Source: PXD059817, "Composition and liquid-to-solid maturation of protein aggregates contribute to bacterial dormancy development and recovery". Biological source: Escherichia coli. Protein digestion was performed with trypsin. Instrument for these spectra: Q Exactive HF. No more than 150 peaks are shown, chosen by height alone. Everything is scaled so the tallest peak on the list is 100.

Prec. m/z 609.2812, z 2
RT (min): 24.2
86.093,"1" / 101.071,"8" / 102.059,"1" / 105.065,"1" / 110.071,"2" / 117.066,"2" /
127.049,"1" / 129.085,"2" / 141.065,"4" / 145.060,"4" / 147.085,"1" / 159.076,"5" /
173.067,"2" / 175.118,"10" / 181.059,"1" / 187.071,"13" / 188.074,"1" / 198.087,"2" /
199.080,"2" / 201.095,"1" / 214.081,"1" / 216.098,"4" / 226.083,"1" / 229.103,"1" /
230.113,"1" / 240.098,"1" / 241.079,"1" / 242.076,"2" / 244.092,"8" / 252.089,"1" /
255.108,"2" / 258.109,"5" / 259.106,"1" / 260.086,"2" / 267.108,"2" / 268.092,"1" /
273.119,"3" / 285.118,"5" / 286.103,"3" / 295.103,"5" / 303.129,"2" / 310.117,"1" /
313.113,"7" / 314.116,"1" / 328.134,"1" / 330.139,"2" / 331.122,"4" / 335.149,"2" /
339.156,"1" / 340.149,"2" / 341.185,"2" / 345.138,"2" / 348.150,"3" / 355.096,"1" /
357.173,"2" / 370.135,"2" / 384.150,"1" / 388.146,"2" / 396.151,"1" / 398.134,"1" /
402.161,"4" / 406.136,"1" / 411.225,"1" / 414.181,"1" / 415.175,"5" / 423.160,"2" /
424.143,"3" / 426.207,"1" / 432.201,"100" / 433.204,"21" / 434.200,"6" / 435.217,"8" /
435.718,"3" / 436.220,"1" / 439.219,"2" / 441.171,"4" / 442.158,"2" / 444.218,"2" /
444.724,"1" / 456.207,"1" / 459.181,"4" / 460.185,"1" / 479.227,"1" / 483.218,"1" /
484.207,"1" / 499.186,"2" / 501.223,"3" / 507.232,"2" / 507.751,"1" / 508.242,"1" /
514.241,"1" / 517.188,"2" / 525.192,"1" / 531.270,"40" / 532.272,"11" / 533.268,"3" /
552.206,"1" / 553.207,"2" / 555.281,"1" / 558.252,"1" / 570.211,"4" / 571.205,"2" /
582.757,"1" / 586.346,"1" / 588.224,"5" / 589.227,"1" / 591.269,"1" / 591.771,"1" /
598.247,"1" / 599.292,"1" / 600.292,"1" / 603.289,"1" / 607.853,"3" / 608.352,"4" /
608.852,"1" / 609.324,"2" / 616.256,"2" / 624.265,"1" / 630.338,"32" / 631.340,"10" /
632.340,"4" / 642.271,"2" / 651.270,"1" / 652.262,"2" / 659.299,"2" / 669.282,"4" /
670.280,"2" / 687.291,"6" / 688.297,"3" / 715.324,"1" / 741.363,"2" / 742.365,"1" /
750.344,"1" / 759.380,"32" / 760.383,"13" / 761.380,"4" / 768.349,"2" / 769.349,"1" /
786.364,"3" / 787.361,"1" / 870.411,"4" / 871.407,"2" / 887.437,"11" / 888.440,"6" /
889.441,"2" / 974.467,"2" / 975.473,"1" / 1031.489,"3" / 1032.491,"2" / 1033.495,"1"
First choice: ADGSQEVVPC[Carbamidomethyl]R
Chance of being right: 99%
Bond coverage: 9 of 10; Source protein: Aconitate hydratase A (acnA, P25516); Position in protein: 854-864; Precursor neutral mass: 1216.548 Da; Order taken from the database: A1-D2
Annotation: {"101.071": "immonium Q", "117.066": "internal GS-CO", "127.049": "internal GS-H2O", "145.060": "internal GS", "159.076": "a2", "175.118": "y1", "187.071": "b2", "188.074": "b2 M+1", "216.098": "a3", "226.083": "b3-H2O", "230.113": "internal QE-CO", "240.098": "internal QE-H2O", "242.076": "internal DGS-H2O", "244.092": "b3", "255.108": "internal GSQ-H2O", "258.109": "internal QE", "260.086": "internal DGS", "273.119": "internal GSQ", "303.129": "a4", "313.113": "b4-H2O", "314.116": "b4-H2O M+1", "331.122": "b4", "335.149": "y2", "345.138": "internal SQE", "357.173": "internal QEV", "388.146": "internal DGSQ", "402.161": "internal GSQE", "415.175": "y3-NH3", "432.201": "y3", "433.204": "y3 M+1", "435.217": "y7-H2O²⁺", "435.718": "y7-H2O²⁺ M+1", "436.220": "y7-H2O²⁺ M+2", "441.171": "b5-H2O", "442.158": "b5-NH3", "444.218": "y7²⁺", "444.724": "y7²⁺ M+1", "459.181": "b5", "460.185": "b5 M+1", "479.227": "y8-NH3²⁺", "514.241": "y4-NH3", "531.270": "y4", "532.272": "y4 M+1", "570.211": "b6-H2O", "588.224": "b6", "589.227": "b6 M+1", "630.338": "y5", "631.340": "y5 M+1", "632.340": "y5 M+2", "659.299": "a7", "669.282": "b7-H2O", "670.280": "b7-H2O M+1", "687.291": "b7", "688.297": "b7 M+1", "741.363": "y6-H2O", "742.365": "y6-H2O M+1", "759.380": "y6", "760.383": "y6 M+1", "761.380": "y6 M+2", "768.349": "b8-H2O", "769.349": "b8-H2O M+1", "786.364": "b8", "787.361": "b8 M+1", "870.411": "y7-NH3", "871.407": "y7-NH3 M+1", "887.437": "y7", "888.440": "y7 M+1", "889.441": "y7 M+2", "974.467": "y8", "975.473": "y8 M+1", "1031.489": "y9", "1032.491": "y9 M+1", "1033.495": "y9 M+2"}